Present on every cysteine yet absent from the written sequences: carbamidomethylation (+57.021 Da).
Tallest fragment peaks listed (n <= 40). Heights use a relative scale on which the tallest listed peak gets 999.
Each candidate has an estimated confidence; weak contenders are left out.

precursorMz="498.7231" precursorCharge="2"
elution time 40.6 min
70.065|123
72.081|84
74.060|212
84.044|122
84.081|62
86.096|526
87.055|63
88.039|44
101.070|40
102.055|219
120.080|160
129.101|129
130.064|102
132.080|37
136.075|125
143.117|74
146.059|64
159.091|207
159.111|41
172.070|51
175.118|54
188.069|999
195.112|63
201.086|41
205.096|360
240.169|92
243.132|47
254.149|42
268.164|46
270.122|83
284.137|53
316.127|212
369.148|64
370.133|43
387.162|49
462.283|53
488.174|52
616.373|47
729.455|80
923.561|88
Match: NGNTYLEW, 0.60
Precursor neutral mass: 995.432 Da
Identified fragments:
- 74.060: immonium T
- 84.044: immonium E-H2O
- 86.096: immonium L/I
- 87.055: a1+
- 102.055: immonium E
- 136.075: immonium Y
- 159.091: immonium W
- 172.070: b2+
- 205.096: y1+
- 316.127: y2-H2O+
- 369.148: b4-H2O+
- 370.133: b4-NH3+
- 387.162: b4+

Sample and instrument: Proteolysis was carried out with trypsin. Which instrument and fragmentation? Q Exactive and HCD.